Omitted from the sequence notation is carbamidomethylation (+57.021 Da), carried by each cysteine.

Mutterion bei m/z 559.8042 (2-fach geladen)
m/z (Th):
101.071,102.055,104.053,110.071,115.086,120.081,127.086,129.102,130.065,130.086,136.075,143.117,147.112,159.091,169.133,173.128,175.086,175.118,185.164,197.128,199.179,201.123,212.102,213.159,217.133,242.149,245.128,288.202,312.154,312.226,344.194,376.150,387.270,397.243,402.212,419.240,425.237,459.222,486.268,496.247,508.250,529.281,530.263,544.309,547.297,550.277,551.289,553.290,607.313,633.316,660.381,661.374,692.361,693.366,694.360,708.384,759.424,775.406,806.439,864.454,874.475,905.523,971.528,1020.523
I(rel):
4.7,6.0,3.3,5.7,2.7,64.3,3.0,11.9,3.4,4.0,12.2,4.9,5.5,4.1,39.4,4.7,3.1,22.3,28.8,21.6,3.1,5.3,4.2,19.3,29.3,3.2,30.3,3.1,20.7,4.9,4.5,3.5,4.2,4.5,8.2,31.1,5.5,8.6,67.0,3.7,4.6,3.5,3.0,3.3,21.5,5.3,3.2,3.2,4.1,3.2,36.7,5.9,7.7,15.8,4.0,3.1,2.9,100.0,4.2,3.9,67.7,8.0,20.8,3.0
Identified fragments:
y1 +R	175.12
y3 +PF	419.24
y4 +Q	547.30
y5 +I	660.38
y6 +D	775.41
y7 +V	874.48
y8 +P	971.53
y8 2+	486.27
b2 +FP	245.13
b3 +V	344.19
b4 +D	459.22
y3-NH3	402.21
a2	217.13
prec-NH3 2+	551.29
PV-CO internal	169.13
PV internal	197.13
IQ internal	242.15
PVD internal	312.15
PVDI internal	425.24
Q immonium	101.07
F immonium	120.08
Peptide: FPVDIQPFR (confident, 99%)
Elemental formula: C54H79N13O13 | Error: +1.6 ppm | Intensity explained: 71% | Cleavages seen: 7 of 8 | Source protein: 15-cis-phytoene synthase (AXG93_1433s1430, A0A176WA12) | Position in protein: 230-238 | Measured neutral mass: 1117.594 Da | Residues whose order the peaks leave open: P7-F8

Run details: Derived from Marchantia polymorpha. The sample: run type: fraction series; material: thallus with rhizoids; pooled conditions: Tak-1, Tak-2, Mpfer-1, Mpmri-1; extract: strong cation exchange fractionation; fraction: SCX fraction 8. Digest: trypsin. Spectra were recorded on Q Exactive Plus using HCD fragmentation.